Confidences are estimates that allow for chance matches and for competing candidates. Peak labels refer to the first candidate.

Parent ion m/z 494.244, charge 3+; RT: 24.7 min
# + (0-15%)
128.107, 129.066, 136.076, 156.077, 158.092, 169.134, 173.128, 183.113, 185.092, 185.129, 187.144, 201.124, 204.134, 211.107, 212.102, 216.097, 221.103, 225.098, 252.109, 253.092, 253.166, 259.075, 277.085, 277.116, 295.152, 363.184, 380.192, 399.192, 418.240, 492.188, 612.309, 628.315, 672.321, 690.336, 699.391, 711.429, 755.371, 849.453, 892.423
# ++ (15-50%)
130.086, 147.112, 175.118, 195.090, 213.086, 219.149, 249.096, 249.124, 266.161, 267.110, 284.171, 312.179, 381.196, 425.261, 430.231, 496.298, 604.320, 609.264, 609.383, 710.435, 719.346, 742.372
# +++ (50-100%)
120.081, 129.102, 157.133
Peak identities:
147.11 y1
284.17 y2
399.19 y3
755.37 y6
892.42 y7
185.13 b2
129.10 y1-H2O
130.09 y1-NH3
266.16 y2-H2O
157.13 a2
120.08 imm F
Putative peptide: ALFEQHNELDHK
ID confidence: almost certain, 99%
Molecular formula: C65H97N19O21
Calculated monoisotopic mass: 1479.7106 Da
Intensity explained: 34%
Bond coverage: 6 of 11
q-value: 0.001
Species: Proteus mirabilis
Observed mass: 1479.710 Da
Order taken from the database: A1-L2, F3-Q5, N7-L9
Probable co-eluting peptide: LRDWGVSR [z=2] - y1 175.12, y4 418.24, y5 604.32, b5 628.32, y6 719.35

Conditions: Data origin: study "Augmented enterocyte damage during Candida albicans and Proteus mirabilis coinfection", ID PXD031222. The study's record names Candida albicans and Proteus mirabilis HI4320. Conditions of this sample: strain: HI4320; medium: KBM cell culture medium; treatment: none (unconditioned medium); time: 5 h. Peptides were produced with trypsin as the protease. Instrument of acquisition: Q Exactive HF.